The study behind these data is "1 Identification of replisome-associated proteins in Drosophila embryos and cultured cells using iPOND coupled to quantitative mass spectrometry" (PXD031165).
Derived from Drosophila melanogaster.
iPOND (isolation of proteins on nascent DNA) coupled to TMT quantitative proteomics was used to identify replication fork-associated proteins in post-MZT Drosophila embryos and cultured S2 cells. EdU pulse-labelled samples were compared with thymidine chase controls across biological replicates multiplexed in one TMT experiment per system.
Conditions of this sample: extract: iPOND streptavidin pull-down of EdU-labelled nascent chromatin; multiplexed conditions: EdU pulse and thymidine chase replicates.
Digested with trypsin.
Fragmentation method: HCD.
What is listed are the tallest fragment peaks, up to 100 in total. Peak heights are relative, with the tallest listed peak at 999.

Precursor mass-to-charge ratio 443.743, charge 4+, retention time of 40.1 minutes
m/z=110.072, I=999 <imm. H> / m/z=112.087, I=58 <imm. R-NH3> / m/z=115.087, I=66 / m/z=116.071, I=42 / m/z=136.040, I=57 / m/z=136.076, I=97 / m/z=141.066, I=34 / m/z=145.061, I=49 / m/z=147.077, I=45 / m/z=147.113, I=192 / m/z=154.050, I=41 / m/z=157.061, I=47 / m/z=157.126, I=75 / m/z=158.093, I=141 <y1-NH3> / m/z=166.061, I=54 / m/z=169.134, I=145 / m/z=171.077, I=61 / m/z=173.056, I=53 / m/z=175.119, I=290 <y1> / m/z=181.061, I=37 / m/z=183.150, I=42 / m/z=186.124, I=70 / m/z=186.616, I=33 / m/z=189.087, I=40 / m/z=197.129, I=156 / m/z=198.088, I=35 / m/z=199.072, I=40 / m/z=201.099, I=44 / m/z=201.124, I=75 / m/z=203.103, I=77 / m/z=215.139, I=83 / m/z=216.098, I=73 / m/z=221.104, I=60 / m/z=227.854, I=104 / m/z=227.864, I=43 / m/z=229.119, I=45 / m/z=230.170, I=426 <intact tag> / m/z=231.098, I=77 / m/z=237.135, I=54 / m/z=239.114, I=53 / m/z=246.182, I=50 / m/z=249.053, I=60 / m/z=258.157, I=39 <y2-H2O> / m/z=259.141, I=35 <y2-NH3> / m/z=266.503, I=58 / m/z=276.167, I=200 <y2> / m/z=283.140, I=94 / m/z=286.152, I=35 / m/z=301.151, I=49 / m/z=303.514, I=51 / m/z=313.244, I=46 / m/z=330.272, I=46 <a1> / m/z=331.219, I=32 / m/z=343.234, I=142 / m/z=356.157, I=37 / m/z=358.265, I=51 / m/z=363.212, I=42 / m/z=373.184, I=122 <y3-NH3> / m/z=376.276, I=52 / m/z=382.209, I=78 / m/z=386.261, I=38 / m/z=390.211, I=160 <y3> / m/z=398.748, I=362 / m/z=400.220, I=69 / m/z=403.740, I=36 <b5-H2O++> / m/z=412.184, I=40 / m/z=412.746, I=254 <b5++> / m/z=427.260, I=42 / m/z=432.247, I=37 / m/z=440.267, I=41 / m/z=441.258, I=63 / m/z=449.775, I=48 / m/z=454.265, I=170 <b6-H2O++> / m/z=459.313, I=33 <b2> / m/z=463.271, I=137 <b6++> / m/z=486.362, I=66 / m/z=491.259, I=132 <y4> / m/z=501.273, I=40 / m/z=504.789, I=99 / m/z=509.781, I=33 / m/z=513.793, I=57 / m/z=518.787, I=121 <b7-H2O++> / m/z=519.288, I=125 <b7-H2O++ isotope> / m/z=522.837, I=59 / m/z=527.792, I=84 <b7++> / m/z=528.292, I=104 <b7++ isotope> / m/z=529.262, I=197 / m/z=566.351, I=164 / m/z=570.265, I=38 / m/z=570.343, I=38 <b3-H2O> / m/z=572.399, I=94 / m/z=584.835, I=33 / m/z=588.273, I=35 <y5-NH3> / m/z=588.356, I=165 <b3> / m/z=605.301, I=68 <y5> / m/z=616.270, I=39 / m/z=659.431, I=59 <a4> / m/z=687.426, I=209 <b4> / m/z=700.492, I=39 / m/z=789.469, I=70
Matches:
#1 K[TMT6plex]TEVHTEINTNTR - uncertain, 50%
#2 [TMT6plex]-KTEVHTEINTNTR - uncertain, 45%
Species: Drosophila melanogaster
Neutral mass: 1770.943 Da